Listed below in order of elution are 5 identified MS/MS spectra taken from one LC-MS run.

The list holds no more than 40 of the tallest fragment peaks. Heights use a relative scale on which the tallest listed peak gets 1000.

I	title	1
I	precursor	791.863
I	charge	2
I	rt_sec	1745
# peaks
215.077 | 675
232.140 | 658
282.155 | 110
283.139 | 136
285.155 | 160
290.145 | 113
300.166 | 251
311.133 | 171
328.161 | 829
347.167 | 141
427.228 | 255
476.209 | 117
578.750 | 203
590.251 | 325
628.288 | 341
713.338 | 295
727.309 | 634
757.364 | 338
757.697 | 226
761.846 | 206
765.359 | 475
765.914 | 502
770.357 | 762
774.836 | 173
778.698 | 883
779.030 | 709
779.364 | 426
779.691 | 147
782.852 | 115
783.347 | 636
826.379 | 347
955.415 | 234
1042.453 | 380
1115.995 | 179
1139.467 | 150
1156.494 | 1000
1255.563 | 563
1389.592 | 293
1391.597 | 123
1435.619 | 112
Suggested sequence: [Carbamyl]-NGLVNSEVHNEDGR (almost certain)
Formula: C62H99N23O26; Order taken from the database: G13-R14
Matched peaks:
m/z 215.077: b2
m/z 232.140: y2
m/z 300.166: a3
m/z 311.133: b3-NH3
m/z 328.161: b3
m/z 347.167: y3
m/z 427.228: b4
m/z 476.209: y4
m/z 578.750: y10^2+
m/z 590.251: y5
m/z 628.288: y11^2+
m/z 713.338: y13^2+
m/z 727.309: y6
m/z 782.852: precursor-H2O^2+
m/z 783.347: precursor-NH3^2+
m/z 826.379: y7
m/z 955.415: y8
m/z 1042.453: y9
m/z 1139.467: y10-NH3
m/z 1156.494: y10
m/z 1255.563: y11

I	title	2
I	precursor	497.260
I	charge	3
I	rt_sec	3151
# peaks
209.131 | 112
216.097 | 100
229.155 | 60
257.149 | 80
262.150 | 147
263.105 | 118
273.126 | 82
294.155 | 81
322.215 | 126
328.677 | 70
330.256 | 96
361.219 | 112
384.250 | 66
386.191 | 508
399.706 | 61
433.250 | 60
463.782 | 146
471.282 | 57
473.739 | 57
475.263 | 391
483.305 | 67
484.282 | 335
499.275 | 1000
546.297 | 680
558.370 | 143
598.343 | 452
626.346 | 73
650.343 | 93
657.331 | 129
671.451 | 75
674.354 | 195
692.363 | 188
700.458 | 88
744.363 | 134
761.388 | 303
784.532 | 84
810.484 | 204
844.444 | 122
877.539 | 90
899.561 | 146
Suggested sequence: [Carbamyl]-DVKLVMSQANVSR (highly likely)
Formula: C61H108N20O21S; Order taken from the database: D1-M6, S12-R13
Matched peaks:
m/z 262.150: y2
m/z 328.677: y6-H2O^2+
m/z 361.219: y3
m/z 475.263: y4
m/z 546.297: y5
m/z 657.331: y6-NH3
m/z 674.354: y6
m/z 744.363: y7-NH3
m/z 761.388: y7

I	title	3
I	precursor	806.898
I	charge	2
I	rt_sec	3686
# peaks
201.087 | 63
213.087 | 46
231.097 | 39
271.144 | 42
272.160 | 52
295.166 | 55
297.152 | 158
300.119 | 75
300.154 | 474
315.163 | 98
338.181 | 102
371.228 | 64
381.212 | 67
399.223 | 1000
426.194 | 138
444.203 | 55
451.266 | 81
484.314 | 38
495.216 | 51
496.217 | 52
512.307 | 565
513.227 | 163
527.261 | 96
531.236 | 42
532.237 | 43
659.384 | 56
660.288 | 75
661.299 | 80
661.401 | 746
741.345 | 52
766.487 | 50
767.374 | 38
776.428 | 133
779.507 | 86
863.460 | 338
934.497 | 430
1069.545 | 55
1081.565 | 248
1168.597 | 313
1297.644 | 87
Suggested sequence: [Acetyl]-TATESFASDPILYR (almost certain)
Formula: C72H109N17O25; Order taken from the database: T1-T3, P10-I11, Y13-R14
Matched peaks:
m/z 300.119: SDP internal
m/z 338.181: y2
m/z 451.266: y3
m/z 661.401: y5
m/z 776.428: y6
m/z 863.460: y7
m/z 934.497: y8
m/z 1081.565: y9
m/z 1168.597: y10
m/z 1297.644: y11

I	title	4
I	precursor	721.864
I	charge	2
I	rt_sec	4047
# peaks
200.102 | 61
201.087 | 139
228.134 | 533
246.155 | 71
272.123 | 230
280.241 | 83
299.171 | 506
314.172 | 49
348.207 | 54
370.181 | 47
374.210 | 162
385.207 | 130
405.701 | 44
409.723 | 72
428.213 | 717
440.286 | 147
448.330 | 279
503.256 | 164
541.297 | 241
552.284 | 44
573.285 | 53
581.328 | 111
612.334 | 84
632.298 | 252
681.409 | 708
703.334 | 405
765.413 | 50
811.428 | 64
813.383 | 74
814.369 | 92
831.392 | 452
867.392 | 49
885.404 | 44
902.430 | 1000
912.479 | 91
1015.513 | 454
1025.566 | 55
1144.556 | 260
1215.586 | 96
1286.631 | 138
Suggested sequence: [Carbamyl]-IAAEIAQAEEQAR (almost certain)
Formula: C59H99N19O23; Order taken from the database: A12-R13
Matched peaks:
m/z 200.102: AQ internal
m/z 201.087: AE internal
m/z 228.134: b2
m/z 246.155: y2
m/z 272.123: AAE internal
m/z 299.171: b3
m/z 314.172: AEI internal
m/z 374.210: y3
m/z 385.207: AAEI internal
m/z 428.213: b4
m/z 503.256: y4
m/z 541.297: b5
m/z 612.334: b6
m/z 632.298: y5
m/z 703.334: y6
m/z 811.428: b8
m/z 813.383: y7-H2O
m/z 814.369: y7-NH3
m/z 831.392: y7
m/z 885.404: y8-NH3
m/z 902.430: y8
m/z 1015.513: y9
m/z 1144.556: y10
m/z 1215.586: y11
m/z 1286.631: y12

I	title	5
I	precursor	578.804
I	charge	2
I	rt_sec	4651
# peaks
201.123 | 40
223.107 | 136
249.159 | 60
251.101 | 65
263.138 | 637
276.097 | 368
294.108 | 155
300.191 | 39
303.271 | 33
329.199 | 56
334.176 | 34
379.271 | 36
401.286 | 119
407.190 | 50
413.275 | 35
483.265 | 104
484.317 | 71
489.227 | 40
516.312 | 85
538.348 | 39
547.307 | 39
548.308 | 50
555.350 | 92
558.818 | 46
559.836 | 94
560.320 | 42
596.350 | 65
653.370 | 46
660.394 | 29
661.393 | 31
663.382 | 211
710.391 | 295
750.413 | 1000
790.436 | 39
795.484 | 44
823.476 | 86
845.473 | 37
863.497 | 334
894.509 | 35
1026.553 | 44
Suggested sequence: [Carbamyl]-SYISFDILR (almost certain)
Formula: C53H81N13O16; Order taken from the database: I7-R9
Matched peaks:
m/z 201.123: IS internal
m/z 276.097: b2-H2O
m/z 294.108: b2
m/z 401.286: y3
m/z 407.190: b3
m/z 516.312: y4
m/z 663.382: y5
m/z 750.413: y6
m/z 863.497: y7
m/z 1026.553: y8

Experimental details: The sample was sourced from Homo sapiens. Conditions of this sample: strain: BT-474; material: cultured breast cancer cells; extract: full proteome, hydrophilic strong anion exchange fractionation; fraction: 12. For digestion, trypsin was used. Fragment ions were generated by HCD.